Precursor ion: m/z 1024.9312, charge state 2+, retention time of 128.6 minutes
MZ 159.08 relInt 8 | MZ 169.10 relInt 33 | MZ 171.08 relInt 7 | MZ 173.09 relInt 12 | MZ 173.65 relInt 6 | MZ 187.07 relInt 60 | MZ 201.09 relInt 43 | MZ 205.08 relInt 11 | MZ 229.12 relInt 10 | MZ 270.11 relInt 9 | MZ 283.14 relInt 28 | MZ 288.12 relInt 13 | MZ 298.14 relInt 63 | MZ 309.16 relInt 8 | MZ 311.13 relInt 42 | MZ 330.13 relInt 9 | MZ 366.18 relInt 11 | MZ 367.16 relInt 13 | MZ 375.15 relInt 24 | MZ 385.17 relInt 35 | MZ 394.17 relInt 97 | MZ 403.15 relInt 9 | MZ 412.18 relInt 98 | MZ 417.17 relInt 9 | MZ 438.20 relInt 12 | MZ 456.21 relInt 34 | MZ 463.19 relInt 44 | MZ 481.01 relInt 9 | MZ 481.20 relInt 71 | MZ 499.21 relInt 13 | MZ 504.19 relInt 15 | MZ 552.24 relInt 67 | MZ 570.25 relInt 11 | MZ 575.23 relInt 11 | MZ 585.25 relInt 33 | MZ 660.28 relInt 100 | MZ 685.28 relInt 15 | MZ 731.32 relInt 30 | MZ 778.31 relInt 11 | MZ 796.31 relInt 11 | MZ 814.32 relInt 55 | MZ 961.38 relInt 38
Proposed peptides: {"(pyro)-QGAATSADEFVEEAPAESAEG": "99%"}
Modifications: cyclisation to pyroglutamate on the N-terminus; Molecular formula: C85H125N21O38; Calculated monoisotopic mass: 2047.8494 Da; Precursor error: -0.8 ppm; Explained intensity: 87%; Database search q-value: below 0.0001; Organism: Pseudomonas aeruginosa; Precursor neutral mass: 2047.848 Da; Order not fixed by the main ion series: Q1-A4, V11-E13, P15-A19, E20-G21
Explained peaks:
205.08	y2
660.28	y7
731.32	y8
311.13	b4
412.18	b5
499.21	b6
570.25	b7
685.28	b8
814.32	b9
961.38	b10
187.07	y2-H2O
394.17	b5-H2O
481.20	b6-H2O
552.24	b7-H2O
796.31	b9-H2O
283.14	a4
159.08	internal SA
169.10	internal AP
173.09	internal AT
201.09	internal EA
229.12	internal VE
270.11	internal AES-H2O
288.12	internal AES
298.14	internal EAP
330.13	internal EEA
375.15	internal TSAD
385.17	internal PAES
403.15	internal SADE
456.21	internal PAESA
585.25	internal PAESAE

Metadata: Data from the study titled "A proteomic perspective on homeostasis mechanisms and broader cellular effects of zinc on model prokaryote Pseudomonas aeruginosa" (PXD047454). Sample from Pseudomonas aeruginosa PAO1. Conditions of this sample: material: cells; medium: M9 minimal medium; time: 16 h (mid-log phase). The peptides come from proteins digested with trypsin. For these measurements the instrument was Q Exactive.